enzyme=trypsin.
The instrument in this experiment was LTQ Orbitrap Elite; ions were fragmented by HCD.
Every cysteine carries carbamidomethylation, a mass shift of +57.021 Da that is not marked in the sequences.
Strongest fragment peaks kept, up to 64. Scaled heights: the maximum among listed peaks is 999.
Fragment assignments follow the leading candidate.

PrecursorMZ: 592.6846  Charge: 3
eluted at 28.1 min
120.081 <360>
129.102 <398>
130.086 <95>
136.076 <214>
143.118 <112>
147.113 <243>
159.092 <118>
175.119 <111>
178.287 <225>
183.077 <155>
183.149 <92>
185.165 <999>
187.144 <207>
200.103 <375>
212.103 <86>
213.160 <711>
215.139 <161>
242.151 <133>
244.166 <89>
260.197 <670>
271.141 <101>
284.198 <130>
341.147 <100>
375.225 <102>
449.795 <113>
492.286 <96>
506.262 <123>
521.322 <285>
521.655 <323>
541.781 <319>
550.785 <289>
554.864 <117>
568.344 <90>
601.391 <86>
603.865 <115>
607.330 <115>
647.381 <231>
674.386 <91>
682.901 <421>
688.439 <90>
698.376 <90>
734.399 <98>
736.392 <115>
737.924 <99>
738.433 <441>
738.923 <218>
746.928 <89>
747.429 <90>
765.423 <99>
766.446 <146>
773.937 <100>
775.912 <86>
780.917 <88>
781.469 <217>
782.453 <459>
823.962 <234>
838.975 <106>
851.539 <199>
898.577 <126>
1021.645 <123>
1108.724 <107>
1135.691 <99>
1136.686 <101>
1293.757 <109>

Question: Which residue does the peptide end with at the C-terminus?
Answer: K, that is, lysine.

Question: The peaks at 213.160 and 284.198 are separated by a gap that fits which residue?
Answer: That is a gap of 71.038, so it matches alanine (A) (residue mass 71.037).

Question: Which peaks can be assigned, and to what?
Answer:
  147.113 y(1) +K
  260.197 y(2) +L
  375.225 y(3) +D
  601.391 y(5) +LL
  851.539 y(7) +IH
  1021.645 y(9) +GI
  1135.691 y(10) +N
  568.344 y(10) 2+
  603.865 y(11) 2+ +A
  1293.757 y(12) +S
  647.381 y(12) 2+
  682.901 y(13) 2+ +A
  746.928 y(14) 2+ +Q
  782.453 y(15) 2+ +A
  213.160 b(2) +VL
  284.198 b(3) +A
  129.102 y(1)-H2O
  130.086 y(1)-NH3
  674.386 y(13)-NH3 2+
  737.924 y(14)-H2O 2+
  773.937 y(15)-NH3 2+
  185.165 a(2)
  200.103 AQ internal
  271.141 AQA internal
  747.429 y(14) 2+ isotope
  1136.686 y(10) isotope

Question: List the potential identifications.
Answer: {"VLAQASANGIIHLLDLK": "99%"}